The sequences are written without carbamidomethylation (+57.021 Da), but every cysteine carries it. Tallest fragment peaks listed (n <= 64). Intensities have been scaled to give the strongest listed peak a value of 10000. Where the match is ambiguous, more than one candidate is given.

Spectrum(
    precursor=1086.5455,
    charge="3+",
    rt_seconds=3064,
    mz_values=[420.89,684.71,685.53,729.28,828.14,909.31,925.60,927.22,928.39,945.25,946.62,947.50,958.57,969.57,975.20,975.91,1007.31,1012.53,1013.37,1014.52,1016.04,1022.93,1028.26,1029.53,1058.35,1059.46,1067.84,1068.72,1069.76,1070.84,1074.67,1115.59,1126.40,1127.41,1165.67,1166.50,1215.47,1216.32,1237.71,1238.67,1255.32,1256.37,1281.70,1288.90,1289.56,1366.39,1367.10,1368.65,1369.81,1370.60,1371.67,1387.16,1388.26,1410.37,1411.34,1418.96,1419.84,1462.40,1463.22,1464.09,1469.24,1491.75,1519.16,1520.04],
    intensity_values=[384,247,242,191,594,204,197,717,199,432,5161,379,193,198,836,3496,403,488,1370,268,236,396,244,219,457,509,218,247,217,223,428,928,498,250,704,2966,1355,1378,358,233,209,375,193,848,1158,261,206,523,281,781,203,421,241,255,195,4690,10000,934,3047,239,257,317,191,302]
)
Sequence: GYLSPYFVTNAETM(ox)EAVLENPYILIHEK [confident]
Theoretical neutral mass: 3256.6002 Da
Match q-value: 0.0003
Protein: Chaperonin GroEL (groEL, B2UKV8)
Order taken from the database: G1-Y2, E12-V17, L18-E19, P21-H26, E27-K28
Peaks accounted for: 420.89: b4 | 684.71: y11(2+) | 828.14: b7 | 909.31: b8-18 | 927.22: b8 | 928.39: b8+i | 945.25: b17(2+) | 946.62: y24(3+) | 975.91: y25(3+) | 1012.53: y8 | 1013.37: y26(3+) | 1022.93: y17(2+) | 1028.26: b9 | 1058.35: y18(2+) | 1115.59: y19(2+) | 1126.40: y9 | 1127.41: y9+i | 1166.50: y20(2+) | 1215.47: y21(2+) | 1289.56: y22(2+) | 1368.65: y11 | 1369.81: y11+i | 1370.60: y23(2+) | 1418.96: y24(2+) | 1462.40: y25(2+) | 1491.75: b26(2+)

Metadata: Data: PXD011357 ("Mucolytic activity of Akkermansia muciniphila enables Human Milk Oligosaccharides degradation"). The sample material stems from Akkermansia muciniphila ATCC BAA-835. The sample: strain: Muc T (ATCC BAA-835); material: cells; genotype: wild type; medium: basal medium with 0.5% purified mucin; time: 15 h. The proteins had been digested by trypsin. Which instrument and fragmentation? LTQ Orbitrap and CID. Fragment tolerance: 0.5 m/z.